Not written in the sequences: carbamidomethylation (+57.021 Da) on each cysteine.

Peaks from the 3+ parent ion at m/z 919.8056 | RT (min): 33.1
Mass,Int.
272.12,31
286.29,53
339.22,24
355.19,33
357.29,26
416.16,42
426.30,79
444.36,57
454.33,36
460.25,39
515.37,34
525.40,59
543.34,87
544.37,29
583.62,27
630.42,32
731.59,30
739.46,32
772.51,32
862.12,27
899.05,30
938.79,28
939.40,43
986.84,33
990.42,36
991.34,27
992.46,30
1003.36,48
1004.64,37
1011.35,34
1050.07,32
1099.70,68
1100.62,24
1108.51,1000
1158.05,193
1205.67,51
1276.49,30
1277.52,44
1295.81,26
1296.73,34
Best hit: ASDGIVPLQSGTNKLASQAGMTGIGMPR
Estimated confidence: 0.90
Formula: C115H197N35O39S2 | Backbone bonds with an ion: 7 of 27 | Protein match: Calponin-like protein OV9M (clik-1, Q23050) | Residues: 196-223 | Observed mass: 2756.395 Da
What each peak is:
426.30  b5-H2O
444.36  b5
460.25  y4
515.37  a6
525.40  b6-H2O
543.34  b6
544.37  b6 13C
630.42  y6
731.59  y7
990.42  y10
991.34  y10 13C
1108.51  y22^2+
1158.05  y23^2+
1205.67  y12

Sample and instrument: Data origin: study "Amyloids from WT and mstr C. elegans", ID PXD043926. The analysed material came from Caenorhabditis elegans. The study profiles the amyloid proteome of Caenorhabditis elegans, comparing wild-type (N2) worms with an mstr strain. Amyloids were enriched from young adult worms and analysed by bottom-up proteomics. The sample: strain: N2; genotype: wild type; material: whole worms; time: young adult; extract: amyloid enrichment (water-recovered, NaCl-precipitated insoluble fraction). Proteolysis: trypsin. Fragment spectra were generated by HCD and measured on Orbitrap Fusion Lumos. Fragment m/z values are accurate only to about 0.5.